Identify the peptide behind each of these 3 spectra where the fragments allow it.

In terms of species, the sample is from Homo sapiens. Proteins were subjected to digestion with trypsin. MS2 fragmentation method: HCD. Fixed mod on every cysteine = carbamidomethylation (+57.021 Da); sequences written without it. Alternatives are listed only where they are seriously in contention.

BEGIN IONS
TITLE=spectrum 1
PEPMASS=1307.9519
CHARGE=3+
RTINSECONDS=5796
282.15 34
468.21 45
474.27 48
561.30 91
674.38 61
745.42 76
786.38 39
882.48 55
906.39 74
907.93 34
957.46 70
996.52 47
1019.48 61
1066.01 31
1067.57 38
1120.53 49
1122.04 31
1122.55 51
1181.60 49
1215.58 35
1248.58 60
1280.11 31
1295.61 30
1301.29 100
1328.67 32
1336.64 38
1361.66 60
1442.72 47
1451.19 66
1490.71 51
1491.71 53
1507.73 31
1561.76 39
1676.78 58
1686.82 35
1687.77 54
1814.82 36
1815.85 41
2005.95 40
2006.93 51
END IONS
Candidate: (ac)-EIGEATEHLTQLEADLTDVQDENFNANHALSGLER (90%)
Bond coverage: 14 of 34
Taxon: Homo sapiens
Peaks accounted for:
474.27,y4
561.30,y5
674.38,y6
745.42,y7
786.38,y14(2+)
882.48,y8
907.93,y16(2+)
957.46,y17(2+)
996.52,y9
1067.57,y10
1122.04,y20(2+)
1122.55,y20(2+) iso1
1181.60,y11
1328.67,y12
1442.72,y13

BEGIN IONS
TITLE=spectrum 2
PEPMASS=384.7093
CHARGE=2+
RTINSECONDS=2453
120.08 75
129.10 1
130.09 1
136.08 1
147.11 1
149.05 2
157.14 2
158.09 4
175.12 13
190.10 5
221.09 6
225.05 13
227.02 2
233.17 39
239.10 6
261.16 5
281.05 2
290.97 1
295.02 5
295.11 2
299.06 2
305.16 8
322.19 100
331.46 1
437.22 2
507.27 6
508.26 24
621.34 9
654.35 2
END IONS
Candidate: FLADFR (99%)
Bond coverage: 5 of 5
Taxon: Homo sapiens
Peaks accounted for:
120.08,imm F
158.09,y1-NH3
175.12,y1
233.17,a2
261.16,b2
305.16,y2-NH3
322.19,y2
437.22,y3
508.26,y4
621.34,y5

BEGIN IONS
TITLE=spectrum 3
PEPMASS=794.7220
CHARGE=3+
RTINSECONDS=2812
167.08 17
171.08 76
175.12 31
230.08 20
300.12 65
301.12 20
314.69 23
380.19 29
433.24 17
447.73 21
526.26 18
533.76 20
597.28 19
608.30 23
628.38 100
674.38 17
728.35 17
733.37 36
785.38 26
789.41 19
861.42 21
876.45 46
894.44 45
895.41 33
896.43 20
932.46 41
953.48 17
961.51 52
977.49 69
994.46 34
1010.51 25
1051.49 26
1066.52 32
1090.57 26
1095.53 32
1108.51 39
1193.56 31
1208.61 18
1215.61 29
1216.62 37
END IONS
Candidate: NN(deam)ATVHEQVGGPSLTSDLQAQSK (60%); or N(deam)NATVHEQVGGPSLTSDLQAQSK (35%)
These differ only in where the modification sits.
Taxon: Homo sapiens
Peaks accounted for (best match):
230.08,b2
301.12,b3
433.24,y4
674.38,y6
789.41,y7
876.45,y8
932.46,y18-H2O(2+)
977.49,y9
994.46,b9
1051.49,b10
1090.57,y10
1108.51,b11